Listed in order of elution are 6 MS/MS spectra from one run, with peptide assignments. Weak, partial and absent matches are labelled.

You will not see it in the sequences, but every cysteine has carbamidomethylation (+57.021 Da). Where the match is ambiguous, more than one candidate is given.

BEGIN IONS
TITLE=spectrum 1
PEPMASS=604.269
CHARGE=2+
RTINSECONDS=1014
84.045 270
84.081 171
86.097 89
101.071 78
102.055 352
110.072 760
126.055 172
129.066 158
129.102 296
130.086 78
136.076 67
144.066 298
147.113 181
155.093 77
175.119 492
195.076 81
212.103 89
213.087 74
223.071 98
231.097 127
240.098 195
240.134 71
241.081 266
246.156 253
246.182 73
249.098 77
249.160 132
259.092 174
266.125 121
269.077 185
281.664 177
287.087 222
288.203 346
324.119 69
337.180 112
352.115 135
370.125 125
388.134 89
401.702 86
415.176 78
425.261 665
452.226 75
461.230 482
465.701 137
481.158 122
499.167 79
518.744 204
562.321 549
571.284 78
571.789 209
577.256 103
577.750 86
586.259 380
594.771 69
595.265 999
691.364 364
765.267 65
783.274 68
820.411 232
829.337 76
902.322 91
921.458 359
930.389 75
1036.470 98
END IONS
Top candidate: [+42.0106]-EDTEEHHLR
Confidence: 0.99
Mods: acetylation on the N-terminus | Neutral mass: 1206.523 Da | Order taken from the database: none
Assignments:
84.045 → imm(E-H2O)
86.097 → imm(L/I)
102.055 → imm(E)
110.072 → imm(H)
144.066 → a1
175.119 → y1
213.087 → int TE-H2O
231.097 → int TE
259.092 → a2
269.077 → b2-H2O
281.664 → y4(2+)
287.087 → b2
288.203 → y2
337.180 → y5-H2O(2+)
370.125 → b3-H2O
388.134 → b3
401.702 → y6-H2O(2+)
425.261 → y3
452.226 → y7-H2O(2+)
461.230 → y7(2+)
499.167 → b4-H2O
518.744 → y8(2+)
562.321 → y4
595.265 → p-H2O(2+)
691.364 → y5
765.267 → b6-H2O
783.274 → b6
820.411 → y6
902.322 → b7-H2O
921.458 → y7

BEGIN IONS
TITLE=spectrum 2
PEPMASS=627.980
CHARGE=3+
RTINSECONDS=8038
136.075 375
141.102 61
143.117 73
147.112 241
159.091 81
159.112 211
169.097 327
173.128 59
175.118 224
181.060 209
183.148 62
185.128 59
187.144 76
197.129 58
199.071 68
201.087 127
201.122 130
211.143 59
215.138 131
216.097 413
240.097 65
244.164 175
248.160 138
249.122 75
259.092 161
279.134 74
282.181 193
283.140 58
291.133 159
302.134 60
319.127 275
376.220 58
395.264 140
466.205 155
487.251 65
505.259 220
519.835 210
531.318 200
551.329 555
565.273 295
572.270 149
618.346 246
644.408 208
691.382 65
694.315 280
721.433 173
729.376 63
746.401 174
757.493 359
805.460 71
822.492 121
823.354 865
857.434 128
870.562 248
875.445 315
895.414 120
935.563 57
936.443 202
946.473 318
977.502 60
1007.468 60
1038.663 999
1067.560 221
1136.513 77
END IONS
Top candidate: [+42.0106]-HSQAVEELAEQLEQTK
Confidence: 0.99
Mods: acetylation on the N-terminus | Protein match: Myosin-9 (MYH9, P35579) | Neutral mass: 1880.918 Da | Order taken from the database: H1-A4
Assignments:
147.112 → y1
248.160 → y2
283.140 → b5(2+)
376.220 → y3
466.205 → b4
487.251 → y4-H2O
505.259 → y4
565.273 → b5
618.346 → y5
694.315 → b6
729.376 → y6-NH3
746.401 → y6
823.354 → b7
857.434 → y7-H2O
875.445 → y7
936.443 → b8
946.473 → y8
1007.468 → b9
1136.513 → b10

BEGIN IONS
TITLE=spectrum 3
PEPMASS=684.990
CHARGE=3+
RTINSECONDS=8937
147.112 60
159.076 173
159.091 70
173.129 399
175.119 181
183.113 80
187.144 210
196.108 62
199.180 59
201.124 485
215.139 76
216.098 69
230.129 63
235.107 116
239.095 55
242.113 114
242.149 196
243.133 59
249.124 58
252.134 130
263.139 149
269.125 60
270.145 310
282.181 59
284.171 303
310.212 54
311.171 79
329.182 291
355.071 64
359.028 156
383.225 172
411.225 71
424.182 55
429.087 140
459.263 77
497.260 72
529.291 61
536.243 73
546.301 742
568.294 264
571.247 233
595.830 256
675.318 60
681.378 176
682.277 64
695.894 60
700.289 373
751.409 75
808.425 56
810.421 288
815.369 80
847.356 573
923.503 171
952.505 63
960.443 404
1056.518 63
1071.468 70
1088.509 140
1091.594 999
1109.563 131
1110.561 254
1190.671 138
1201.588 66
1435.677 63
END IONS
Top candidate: GTTGTQ[+0.9840]ASFLQLFEGDDHK
Confidence: 0.65
Also possible: GTTGTQASFLQLFEGDDHK via the M+1 peak (confidence 0.35)
Either deamidation, or the instrument picked a heavier isotope.
Protein match: Adenylosuccinate lyase (ADSL, P30566) | Neutral mass: 2051.948 Da
Assignments for the first candidate:
147.112 → y1
159.076 → b2
242.113 → b3-H2O
284.171 → y2
424.182 → y7(2+)
536.243 → y9-NH3(2+)
571.247 → y5
682.277 → y6-H2O
700.289 → y6
847.356 → y7
960.443 → y8
1071.468 → y9-NH3
1088.509 → y9
1201.588 → y10
1435.677 → y12

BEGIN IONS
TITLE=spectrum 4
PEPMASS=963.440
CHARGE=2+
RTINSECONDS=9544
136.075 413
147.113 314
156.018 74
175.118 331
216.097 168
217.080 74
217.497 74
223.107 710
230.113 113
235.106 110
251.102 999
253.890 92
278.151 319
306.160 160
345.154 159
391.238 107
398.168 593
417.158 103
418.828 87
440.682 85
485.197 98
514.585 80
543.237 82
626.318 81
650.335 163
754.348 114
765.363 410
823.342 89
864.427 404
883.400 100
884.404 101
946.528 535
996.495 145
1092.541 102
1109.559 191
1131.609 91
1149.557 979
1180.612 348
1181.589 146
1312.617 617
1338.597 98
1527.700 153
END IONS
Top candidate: SYFSQYGEVVDCVIMK via the M+1 peak
Confidence: 0.90
Mods: only the fixed ones | Protein match: DAZ-associated protein 1 (DAZAP1, Q96EP5) | Neutral mass: 1924.865 Da (M+1 peak) | Order taken from the database: S1-Y2, E8-V9, C12-V13
Assignments:
136.075 → imm(Y)
147.113 → y1
216.097 → int SQ
223.107 → a2
235.106 → int FS
251.102 → b2
278.151 → y2
391.238 → y3
398.168 → b3
485.197 → b4
650.335 → y5
765.363 → y6
864.427 → y7
1092.541 → y9
1149.557 → y10
1312.617 → y11
1527.700 → y13

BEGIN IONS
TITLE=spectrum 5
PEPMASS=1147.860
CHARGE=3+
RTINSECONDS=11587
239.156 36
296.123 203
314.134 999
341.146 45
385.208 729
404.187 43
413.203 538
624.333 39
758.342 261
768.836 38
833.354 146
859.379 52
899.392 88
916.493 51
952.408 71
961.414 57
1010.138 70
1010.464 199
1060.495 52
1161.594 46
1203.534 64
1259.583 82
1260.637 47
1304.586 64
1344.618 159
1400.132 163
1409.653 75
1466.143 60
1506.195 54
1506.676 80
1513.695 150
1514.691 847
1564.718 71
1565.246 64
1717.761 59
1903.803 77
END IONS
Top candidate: PTDVPDQGLLCDLLWSDPDKDVQGWGENDR via the M+1 peak
Confidence: 0.90
Mods: only the fixed ones | Protein match: Serine/threonine-protein phosphatase PP1-alpha catalytic subunit (PPP1CA, P62136) | Neutral mass: 3440.558 Da (M+1 peak) | Order taken from the database: P1-D3, D6-Q7, G8-L9, L10-L14, S16-D17, P18-D21, G24-E27, N28-R30
Assignments:
296.123 → b3-H2O
314.134 → b3
341.146 → int PDQ
385.208 → a4
404.187 → y3
413.203 → b4
624.333 → int PDQGLL
758.342 → y13(2+)
833.354 → y7
859.379 → y15(2+)
952.408 → y16(2+)
961.414 → y8
1060.495 → y9
1259.583 → y21(2+)
1344.618 → y23(2+)
1400.132 → y24-NH3(2+)
1466.143 → y25(2+)
1506.195 → y26-NH3(2+)
1514.691 → y26(2+)
1717.761 → y15
1903.803 → y16

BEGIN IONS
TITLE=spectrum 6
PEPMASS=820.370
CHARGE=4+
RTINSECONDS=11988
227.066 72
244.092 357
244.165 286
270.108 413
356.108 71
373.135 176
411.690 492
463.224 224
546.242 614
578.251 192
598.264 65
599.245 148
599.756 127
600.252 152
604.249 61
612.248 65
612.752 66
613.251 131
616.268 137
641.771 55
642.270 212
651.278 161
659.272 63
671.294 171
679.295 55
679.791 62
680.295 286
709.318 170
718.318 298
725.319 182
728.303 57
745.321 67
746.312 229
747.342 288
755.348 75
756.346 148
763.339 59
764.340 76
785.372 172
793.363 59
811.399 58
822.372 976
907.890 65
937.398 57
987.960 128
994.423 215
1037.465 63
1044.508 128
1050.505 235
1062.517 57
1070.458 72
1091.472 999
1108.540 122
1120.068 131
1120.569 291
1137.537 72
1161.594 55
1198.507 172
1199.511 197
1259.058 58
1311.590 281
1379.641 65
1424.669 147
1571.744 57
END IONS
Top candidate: SNTGGQAFPQCVFDHWQILPGDPFDNSSR via the M+1 peak
Confidence: 0.50
Also possible: SNTGGQAFPQCVFDHWQ[+0.9840]ILPGDPFDNSSR (confidence 0.20); SNTGGQAFPQ[+0.9840]CVFDHWQILPGDPFDNSSR (confidence 0.15)
Protein match: Elongation factor 2 (EEF2, P13639) | Neutral mass: 3277.451 Da (M+1 peak)
Assignments for the first candidate:
270.108 → int PGD
411.690 → y7(2+)
463.224 → y4
546.242 → y10(2+)
578.251 → y5
599.245 → b7-NH3
600.252 → b7-NH3 isotope
616.268 → b7
725.319 → y6
745.321 → b8-H2O
746.312 → b8-NH3
763.339 → b8
764.340 → b8 isotope
822.372 → y7
907.890 → b16-H2O(2+)
937.398 → y8
994.423 → y9
1037.465 → b18(2+)
1091.472 → y10

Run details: The sample was prepared from Homo sapiens. Experimental condition: material: cultured cells; medium: RPMI 1640 with 10% fetal calf serum. Enzyme used for proteolysis: trypsin. Fragmentation by HCD.